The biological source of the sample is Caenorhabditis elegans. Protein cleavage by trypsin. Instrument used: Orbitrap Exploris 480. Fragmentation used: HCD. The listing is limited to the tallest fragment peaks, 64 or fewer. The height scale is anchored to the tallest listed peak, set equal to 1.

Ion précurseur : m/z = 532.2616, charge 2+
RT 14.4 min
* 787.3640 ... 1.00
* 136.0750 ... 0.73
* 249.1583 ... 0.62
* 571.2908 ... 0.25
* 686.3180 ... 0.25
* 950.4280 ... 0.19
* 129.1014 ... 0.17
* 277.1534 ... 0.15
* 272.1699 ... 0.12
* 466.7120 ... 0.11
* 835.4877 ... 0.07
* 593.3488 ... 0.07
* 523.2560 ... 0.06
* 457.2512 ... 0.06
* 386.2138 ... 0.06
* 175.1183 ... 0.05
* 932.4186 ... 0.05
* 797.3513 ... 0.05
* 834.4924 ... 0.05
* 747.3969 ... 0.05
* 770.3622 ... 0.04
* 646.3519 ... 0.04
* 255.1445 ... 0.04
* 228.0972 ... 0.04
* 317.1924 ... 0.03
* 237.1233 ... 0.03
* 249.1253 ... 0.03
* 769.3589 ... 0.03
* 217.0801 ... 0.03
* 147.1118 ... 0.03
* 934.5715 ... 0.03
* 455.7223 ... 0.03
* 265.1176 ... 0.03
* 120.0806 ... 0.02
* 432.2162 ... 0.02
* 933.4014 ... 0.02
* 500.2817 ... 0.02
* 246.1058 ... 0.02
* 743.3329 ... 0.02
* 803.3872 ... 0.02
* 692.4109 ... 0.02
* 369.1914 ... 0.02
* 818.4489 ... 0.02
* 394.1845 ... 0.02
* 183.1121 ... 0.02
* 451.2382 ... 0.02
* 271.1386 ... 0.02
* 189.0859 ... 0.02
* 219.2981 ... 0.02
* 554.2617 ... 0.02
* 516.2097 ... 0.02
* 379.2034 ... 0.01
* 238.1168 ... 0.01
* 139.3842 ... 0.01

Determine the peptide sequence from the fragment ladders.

A precursor at m/z 532.2616 with charge 2+ means a neutral mass of 1062.509 Da.

Here is the y series, read from the C-terminus and starting from water plus a proton (19.018):
y1 175.1183: +156.1005 = R
y2 272.1699: +97.0516 = P
y3 386.2138: +114.0439 = N
y4 457.2512: +71.0374 = A
y5 571.2908: +114.0396 = N
y6 686.3180: +115.0272 = D
y7 787.3640: +101.0460 = T
y8 950.4280: +163.0640 = Y
Delta mass, final y ion to intact peptide (MH+): 113.09 = L/I

The assignment is LYTDNANPR, and calculation gives its mass as 1062.509 Da. The ladders do not distinguish L from I.

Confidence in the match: 0.99
Peak annotations: 175.1183 [y1]; 272.1699 [y2]; 386.2138 [y3]; 457.2512 [y4]; 571.2908 [y5]; 686.3180 [y6]; 787.3640 [y7]; 394.1845 [y7++]; 950.4280 [y8]; 277.1534 [b2]; 255.1445 [y2-NH3]; 554.2617 [y5-NH3]; 769.3589 [y7-H2O]; 932.4186 [y8-H2O]; 933.4014 [y8-NH3]; 466.7120 [y8-H2O++]; 249.1583 [a2]; 523.2560 [precursor-H2O++]; 189.0859 [int(TD-CO)]; 217.0801 [int(TD)]; 237.1233 [int(YT-CO)]; 265.1176 [int(YT)]; 136.0750 [imm Y]